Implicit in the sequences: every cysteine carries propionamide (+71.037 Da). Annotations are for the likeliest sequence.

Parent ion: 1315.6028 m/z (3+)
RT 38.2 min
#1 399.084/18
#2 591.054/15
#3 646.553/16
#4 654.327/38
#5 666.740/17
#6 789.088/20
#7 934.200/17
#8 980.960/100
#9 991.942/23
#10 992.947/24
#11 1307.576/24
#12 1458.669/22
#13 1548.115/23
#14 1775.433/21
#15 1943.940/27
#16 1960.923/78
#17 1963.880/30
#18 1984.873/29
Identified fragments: {"1984.873": "y15", "992.947": "y15(2+)", "1960.923": "b15"}
Proposed sequence: EDFVICSICLFCFQVCM[+15.9949]LCSVGYHLFSCHR (confidence 0.55) or PVRPGMGWTEDLPPMGGPSNFAQNTM[+15.9949]PYPGGQGEAER (confidence 0.10) or anything else (confidence 0.35)
Different peptides fit this precursor.

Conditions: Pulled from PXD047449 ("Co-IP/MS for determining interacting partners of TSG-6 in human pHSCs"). The sample originates from Homo sapiens. Recorded for this sample: material: primary hepatic stellate cells; treatment: recombinant His-tagged TSG-6; time: 2 h; extract: anti-His tag co-immunoprecipitation. Enzyme: trypsin. Instrument: Orbitrap Fusion (fragmentation by HCD).